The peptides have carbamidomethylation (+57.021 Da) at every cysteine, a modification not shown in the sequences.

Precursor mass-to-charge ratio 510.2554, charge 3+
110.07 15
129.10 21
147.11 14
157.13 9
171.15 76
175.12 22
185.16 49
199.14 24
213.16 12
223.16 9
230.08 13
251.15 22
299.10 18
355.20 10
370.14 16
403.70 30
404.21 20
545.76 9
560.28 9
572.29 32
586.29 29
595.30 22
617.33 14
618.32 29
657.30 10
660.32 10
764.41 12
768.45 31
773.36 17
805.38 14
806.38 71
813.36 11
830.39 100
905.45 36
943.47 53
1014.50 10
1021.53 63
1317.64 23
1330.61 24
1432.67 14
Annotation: y(1) +R at 175.12; y(4) +PYH at 572.29; y(6) +NS at 773.36; y(7) +G at 830.39; y(8) +L at 943.47; y(9) +A at 1014.50; y(12) +DNS at 1330.61; b(2) +VV at 199.14; y(7)-NH3 at 813.36; y(12)-NH3++ at 657.30; a(2) at 171.15; imm(H) at 110.07
Top hit: VVDNSALGNSPYHR (0.99)
Modifications: none; Matched intensity: 38%; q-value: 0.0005; Precursor neutral mass: 1527.744 Da; Residues the ladder does not order: D3-S5, N9-S10, P11-H13

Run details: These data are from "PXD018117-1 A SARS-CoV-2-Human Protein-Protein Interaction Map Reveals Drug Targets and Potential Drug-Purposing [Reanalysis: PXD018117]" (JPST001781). Affinity-purification mass spectrometry was used to map physical interactions between 26 SARS-CoV-2 proteins, used as baits, and human host proteins in cultured human cells, to find druggable host factors. Digestion of the proteins employed trypsin. Which instrument? Q Exactive Plus.